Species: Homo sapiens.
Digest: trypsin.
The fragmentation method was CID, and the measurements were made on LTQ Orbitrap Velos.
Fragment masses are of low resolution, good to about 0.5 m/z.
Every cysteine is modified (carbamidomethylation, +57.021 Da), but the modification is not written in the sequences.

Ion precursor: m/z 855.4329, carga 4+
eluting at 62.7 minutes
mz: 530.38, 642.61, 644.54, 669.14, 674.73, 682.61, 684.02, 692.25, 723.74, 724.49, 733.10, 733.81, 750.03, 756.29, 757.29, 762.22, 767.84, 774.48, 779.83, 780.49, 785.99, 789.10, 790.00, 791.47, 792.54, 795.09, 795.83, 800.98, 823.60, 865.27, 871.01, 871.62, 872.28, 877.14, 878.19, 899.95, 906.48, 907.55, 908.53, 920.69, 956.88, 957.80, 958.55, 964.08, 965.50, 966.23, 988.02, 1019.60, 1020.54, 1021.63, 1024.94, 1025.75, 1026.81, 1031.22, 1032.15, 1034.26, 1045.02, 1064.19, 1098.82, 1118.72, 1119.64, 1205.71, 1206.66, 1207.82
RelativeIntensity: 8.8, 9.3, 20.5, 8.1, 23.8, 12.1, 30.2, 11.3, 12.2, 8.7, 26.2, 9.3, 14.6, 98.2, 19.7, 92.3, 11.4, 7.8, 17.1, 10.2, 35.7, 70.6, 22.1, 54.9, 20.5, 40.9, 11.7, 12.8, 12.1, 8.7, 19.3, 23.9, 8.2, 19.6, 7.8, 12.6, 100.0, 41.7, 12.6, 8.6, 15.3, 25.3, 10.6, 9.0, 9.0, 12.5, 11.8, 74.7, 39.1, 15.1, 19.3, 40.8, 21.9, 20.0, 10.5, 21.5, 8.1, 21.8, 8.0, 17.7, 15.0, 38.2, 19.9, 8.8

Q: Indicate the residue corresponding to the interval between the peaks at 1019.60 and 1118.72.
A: Taking the difference yields 99.12, in agreement with valine (V), residue mass 99.07.

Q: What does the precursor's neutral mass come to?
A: The m/z less the proton mass (1.00728), all multiplied by 4, is 3417.702 Da.

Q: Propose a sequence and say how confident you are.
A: QTVEAMKTILDDLRAEDHFSVIDFNQNIR [0.99]

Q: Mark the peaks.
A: 530.38 (y4); 774.48 (y6-17); 791.47 (y6); 792.54 (y6 isotope); 906.48 (y7); 907.55 (y7 isotope); 965.50 (b17(2+)); 1019.60 (y8); 1020.54 (y8 isotope); 1034.26 (b18(2+)); 1118.72 (y9); 1119.64 (y9 isotope); 1205.71 (y10); 1206.66 (y10 isotope)

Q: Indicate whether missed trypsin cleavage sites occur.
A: The missed-cleavage count is 2, with no cut after K7 and R14.

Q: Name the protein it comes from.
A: Inter-alpha-trypsin inhibitor heavy chain H2 (ITIH2, P19823), residues 328 to 356.

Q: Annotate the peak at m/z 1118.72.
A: m/z 1118.72 is labelled y9, which refers to the last 9 residues (VIDFNQNIR), charge 1+.